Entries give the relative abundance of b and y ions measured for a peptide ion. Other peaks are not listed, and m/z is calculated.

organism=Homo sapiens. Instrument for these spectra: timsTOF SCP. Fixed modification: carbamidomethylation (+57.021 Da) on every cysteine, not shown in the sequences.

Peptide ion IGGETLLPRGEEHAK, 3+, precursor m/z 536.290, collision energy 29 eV
#1 747.3890=999 [y14^2+]
#2 458.2245=564 [b5]
#3 462.2383=486 [y8^2+]
#4 228.1343=470 [b3]
#5 695.3597=435 [b13^2+]
#6 355.2088=411 [y3]
#7 575.3224=337 [y10^2+]
#8 670.3155=321 [y6]
#9 718.8782=302 [y13^2+]
#10 625.8462=294 [y11^2+]
#11 484.2514=239 [y4]
#12 923.4694=223 [y8]

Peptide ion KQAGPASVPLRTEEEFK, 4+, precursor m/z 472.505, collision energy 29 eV
#1 574.8010=999 [y9^2+]
#2 624.3351=749 [y10^2+]
#3 526.2745=716 [y8^2+]
#4 667.8512=706 [y11^2+]
#5 553.3093=634 [b6]
#6 385.2194=528 [b4]
#7 294.1812=509 [y2]
#8 640.3413=500 [b7]
#9 1051.5419=476 [y8]
#10 482.2722=461 [b5]
#11 703.3698=447 [y12^2+]
#12 668.3726=380 [b13^2+]
#13 552.2664=331 [y4]
#14 370.2085=312 [b8^2+]
#15 328.1979=279 [b3]
#16 423.2238=279 [y3]
#17 739.4097=221 [b8]
#18 782.3567=96 [y6]
#19 870.9494=43 [b16^2+]

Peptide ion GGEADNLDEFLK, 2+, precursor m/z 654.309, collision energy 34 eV
#1 651.3348=999 [y5]
#2 244.0928=397 [b3]
#3 430.1569=336 [b5]
#4 315.1299=311 [b4]
#5 536.3079=271 [y4]
#6 260.1969=246 [y2]
#7 993.4888=241 [y8]
#8 407.2653=223 [y3]
#9 1064.5259=181 [y9]
#10 764.4189=166 [y6]
#11 878.4618=166 [y7]
#12 1193.5685=166 [y10]
#13 544.1998=138 [b6]
#14 772.3108=90 [b8]

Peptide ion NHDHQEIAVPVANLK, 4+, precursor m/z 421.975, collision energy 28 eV
#1 381.1517=999 [b6^2+]
#2 321.2027=704 [y6^2+]
#3 544.3453=568 [y5]
#4 445.2769=515 [y4]
#5 316.6304=496 [b5^2+]
#6 367.1360=428 [b3]
#7 761.2961=412 [b6]
#8 374.2398=401 [y3]
#9 260.1969=367 [y2]
#10 437.6938=329 [b7^2+]
#11 504.1950=318 [b4]
#12 641.3981=314 [y6]
#13 945.4173=284 [b8]
#14 874.3802=238 [b7]
#15 632.2535=223 [b5]

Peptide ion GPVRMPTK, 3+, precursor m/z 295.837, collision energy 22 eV
#1 366.2153=999 [y6^2+]
#2 345.2133=952 [y3]
#3 632.3549=928 [y5]
#4 410.2510=920 [b4]
#5 316.6811=858 [y5^2+]
#6 248.1605=716 [y2]
#7 476.2537=629 [y4]
#8 638.3443=574 [b6]
#9 541.2915=346 [b5]
#10 731.4233=150 [y6]

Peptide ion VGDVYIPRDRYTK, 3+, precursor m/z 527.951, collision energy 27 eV
#1 741.8886=999 [y12^2+]
#2 713.3779=615 [y11^2+]
#3 606.3302=289 [y9^2+]
#4 655.8644=167 [y10^2+]
#5 534.2559=160 [b5]
#6 468.2565=154 [y7^2+]
#7 524.7985=133 [y8^2+]
#8 371.1925=122 [b4]
#9 647.3399=121 [b6]
#10 272.1241=116 [b3]
#11 718.3701=102 [b12^2+]
#12 567.3250=86 [y4]
#13 935.5057=46 [y7]
#14 744.3926=41 [b7]
#15 900.4938=11 [b8]

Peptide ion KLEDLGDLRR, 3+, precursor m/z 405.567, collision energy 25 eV
#1 365.2219=999 [y6^2+]
#2 543.7988=878 [y9^2+]
#3 371.2289=793 [b3]
#4 559.3311=775 [y4]
#5 422.7354=751 [y7^2+]
#6 487.2567=672 [y8^2+]
#7 616.3525=612 [y5]
#8 771.3883=527 [b7]
#9 444.3041=484 [y3]
#10 599.3399=478 [b5]
#11 486.2558=424 [b4]
#12 729.4366=418 [y6]
#13 844.4636=127 [y7]

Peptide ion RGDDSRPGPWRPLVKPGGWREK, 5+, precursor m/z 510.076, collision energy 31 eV
#1 444.1837=999 [b4]
#2 421.1992=620 [b8^2+]
#3 344.1621=521 [b6^2+]
#4 415.2194=455 [y7^2+]
#5 329.1568=373 [b3]
#6 829.4315=336 [y7]
#7 338.1823=327 [y5^2+]
#8 366.6930=288 [y6^2+]
#9 469.7256=279 [b9^2+]
#10 562.7653=279 [b10^2+]
#11 732.3787=256 [y6]
#12 745.8842=239 [b13^2+]
#13 618.3358=230 [y4]
#14 479.2669=228 [y8^2+]
#15 957.5265=225 [y8]
#16 640.8158=182 [b11^2+]
#17 432.2565=176 [y3]
#18 795.4184=168 [b14^2+]
#19 675.3573=122 [y5]

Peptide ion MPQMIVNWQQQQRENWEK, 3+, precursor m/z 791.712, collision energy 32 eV
#1 780.3711=999 [y11^2+]
#2 687.3315=787 [y10^2+]
#3 1049.4910=608 [b16^2+]
#4 488.1996=553 [b4]
#5 1008.9891=502 [y15^2+]
#6 837.3926=469 [y12^2+]
#7 1073.0183=452 [y16^2+]
#8 1121.5447=452 [y17^2+]
#9 886.9268=430 [y13^2+]
#10 462.2347=391 [y3]
#11 601.2836=385 [b5]
#12 357.1591=374 [b3]
#13 956.4512=273 [b15^2+]
#14 943.4688=240 [y14^2+]

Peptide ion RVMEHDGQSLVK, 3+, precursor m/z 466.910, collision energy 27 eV
#1 327.1630=999 [b5^2+]
#2 516.2599=862 [b4]
#3 520.7325=673 [b9^2+]
#4 477.2165=663 [b8^2+]
#5 384.6765=634 [b6^2+]
#6 413.1872=575 [b7^2+]
#7 256.1768=512 [b2]
#8 387.2173=434 [b3]
#9 626.8088=424 [b11^2+]
#10 577.2746=409 [b10^2+]
#11 883.4632=409 [y8]
#12 653.3188=312 [b5]
#13 574.3559=283 [y5]
#14 746.4043=161 [y7]
#15 631.3774=49 [y6]

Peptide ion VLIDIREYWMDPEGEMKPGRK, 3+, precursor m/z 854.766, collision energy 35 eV
#1 457.2881=999 [y4]
#2 1175.5696=864 [y19^2+]
#3 716.4236=768 [y6]
#4 1031.5303=528 [y9]
#5 564.7952=86 [y10^2+]
#6 862.4001=86 [y14^2+]
#7 1002.5618=86 [b8]

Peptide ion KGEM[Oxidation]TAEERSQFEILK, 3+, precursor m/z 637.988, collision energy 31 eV
#1 510.7955=999 [y8^2+]
#2 826.8829=976 [b14^2+]
#3 632.2853=899 [b11^2+]
#4 502.3235=891 [y4]
#5 770.3408=799 [b13^2+]
#6 675.3566=784 [y11^2+]
#7 563.2494=753 [b5]
#8 575.3168=715 [y9^2+]
#9 799.3981=676 [y13^2+]
#10 462.2017=661 [b4]
#11 883.4249=630 [b15^2+]
#12 892.4302=622 [y15^2+]
#13 763.3291=607 [b7]
#14 725.8804=377 [y12^2+]
#15 634.2865=100 [b6]

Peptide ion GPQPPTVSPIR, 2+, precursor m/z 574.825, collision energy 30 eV
#1 866.5094=999 [y8]
#2 769.4567=389 [y7]
#3 472.2878=245 [y4]
#4 380.1928=148 [b4]
#5 283.1401=122 [b3]
#6 385.2558=110 [y3]
#7 994.5680=104 [y9]
#8 672.4039=88 [y6]
#9 571.3562=85 [y5]
#10 288.2030=58 [y2]
#11 677.3617=56 [b7]
#12 764.3937=28 [b8]
#13 578.2933=28 [b6]
#14 974.5306=27 [b10]
#15 477.2456=16 [b5]

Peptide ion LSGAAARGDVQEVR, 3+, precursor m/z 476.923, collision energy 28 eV
#1 586.3126=999 [y11^2+]
#2 550.7940=618 [y10^2+]
#3 627.8255=520 [b13^2+]
#4 329.1819=485 [b4]
#5 403.2299=387 [y3]
#6 471.2562=387 [b6]
#7 578.2913=387 [b12^2+]
#8 531.2885=231 [y4]
#9 898.4741=231 [b10]
#10 684.3787=211 [b8]
#11 627.3573=153 [b7]